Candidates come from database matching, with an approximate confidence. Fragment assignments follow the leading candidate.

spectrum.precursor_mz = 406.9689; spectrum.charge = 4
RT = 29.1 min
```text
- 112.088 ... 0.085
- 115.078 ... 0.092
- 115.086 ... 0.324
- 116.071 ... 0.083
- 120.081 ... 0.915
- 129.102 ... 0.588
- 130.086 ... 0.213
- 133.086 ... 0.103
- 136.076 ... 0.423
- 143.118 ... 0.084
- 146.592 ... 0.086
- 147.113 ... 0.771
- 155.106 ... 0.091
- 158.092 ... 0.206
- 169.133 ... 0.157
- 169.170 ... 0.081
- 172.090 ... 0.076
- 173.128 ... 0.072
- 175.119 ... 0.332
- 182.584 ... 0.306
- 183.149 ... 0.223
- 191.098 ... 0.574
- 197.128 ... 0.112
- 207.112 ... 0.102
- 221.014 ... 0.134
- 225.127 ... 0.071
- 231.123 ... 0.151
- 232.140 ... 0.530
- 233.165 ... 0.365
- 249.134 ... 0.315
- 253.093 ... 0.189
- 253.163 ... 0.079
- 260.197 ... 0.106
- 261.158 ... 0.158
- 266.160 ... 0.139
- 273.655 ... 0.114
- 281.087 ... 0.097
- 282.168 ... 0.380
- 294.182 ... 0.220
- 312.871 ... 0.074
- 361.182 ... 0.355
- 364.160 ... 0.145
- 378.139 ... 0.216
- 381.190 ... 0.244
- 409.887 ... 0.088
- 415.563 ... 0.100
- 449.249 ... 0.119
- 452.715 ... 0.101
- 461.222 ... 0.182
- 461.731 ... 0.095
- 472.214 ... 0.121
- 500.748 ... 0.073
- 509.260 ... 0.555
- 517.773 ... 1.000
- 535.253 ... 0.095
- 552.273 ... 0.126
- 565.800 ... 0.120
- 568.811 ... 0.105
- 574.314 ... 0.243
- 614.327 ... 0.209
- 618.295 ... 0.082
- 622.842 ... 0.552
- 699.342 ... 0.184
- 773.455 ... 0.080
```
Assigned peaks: 517.773 y_8 2+; 120.081 F immonium; 191.098 b_3 2+; 509.260 y_8-NH3 2+; 622.842 y_10 2+; 232.140 y_2; 361.182 y_3; 175.119 y_1; 249.134 b_2-NH3; 182.584 b_3-NH3 2+; 381.190 b_3; 574.314 y_9 2+; 614.327 y_10-NH3 2+; 158.092 y_1-NH3; 253.093 HD internal; 364.160 b_3-NH3; 266.160 b_2; 472.214 y_4-NH3; 565.800 y_9-NH3 2+; 568.811 b_9 2+; 452.715 y_7-NH3 2+; 415.563 y_10 3+; 112.088 R-NH3 immonium; 618.295 y_5-H2O; 172.090 y_3-H2O 2+
Best hit: KHDPLLREFQEGR
How sure: confident
Molecular formula: C71H113N23O21
Calculated mass: 1623.8481 Da
Bonds covered: 8 of 12
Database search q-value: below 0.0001
Measured neutral mass: 1623.846 Da
Residues whose order the peaks leave open: K1-H2, L6-F9

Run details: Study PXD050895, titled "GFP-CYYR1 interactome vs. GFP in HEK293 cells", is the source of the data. Sample origin: Homo sapiens. The study asks which proteins interact with the previously uncharacterised protein CYYR1. HEK293 cells were transfected with GFP-CYYR1 or GFP alone, and lysates were purified on GFP-Trap resin and compared by label-free quantitative proteomics, with five biological replicates per condition. Proteins were digested with trypsin. Recorded with HCD fragmentation (instrument: Q Exactive HF-X).